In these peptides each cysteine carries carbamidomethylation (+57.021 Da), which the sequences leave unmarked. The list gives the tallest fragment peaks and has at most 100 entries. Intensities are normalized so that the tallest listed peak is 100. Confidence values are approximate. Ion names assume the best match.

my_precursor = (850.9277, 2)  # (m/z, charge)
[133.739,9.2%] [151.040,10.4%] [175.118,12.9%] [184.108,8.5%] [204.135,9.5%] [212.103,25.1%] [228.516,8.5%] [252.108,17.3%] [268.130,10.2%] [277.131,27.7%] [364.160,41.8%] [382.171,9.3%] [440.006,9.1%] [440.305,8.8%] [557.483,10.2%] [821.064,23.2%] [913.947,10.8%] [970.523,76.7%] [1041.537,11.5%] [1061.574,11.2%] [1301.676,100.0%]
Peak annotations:
- y8, 970.52
- y9, 1041.54
- y11, 1301.68
- b2, 212.10
- b4-H2O, 382.17
- a2, 184.11
Peptide: NPTSPYAPLNEQEIK
Certainty: highly likely
Molecular formula: C75H117N19O26 | Calculated monoisotopic mass: 1699.8417 Da | Backbone bonds with an ion: 4 of 14 | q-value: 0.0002 | Protein: TonB-dependent receptor plug domain-containing protein (SAMN05444388_102616, A0A1M5JMU3) | Protein's organism: Flavobacterium johnsoniae | Observed mass: 1699.841 Da | Residues the ladder does not order: N1-P2, T3-S4, P5-Y6, P8-K15

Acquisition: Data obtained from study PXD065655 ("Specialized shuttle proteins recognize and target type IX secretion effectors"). Organism: Flavobacterium johnsoniae. Sample details: strain: CJ1827 (streptomycin-resistant derivative of ATCC 17061); material: cell lysate; medium: Casitone Yeast Extract (CYE); extract: anti-GFP co-immunoprecipitation after DSSO cross-linking. The sample was digested using trypsin. Acquisition was done on Q Exactive Plus. Processing: isotope clusters collapsed and converted to charge 1; other peaks left as measured.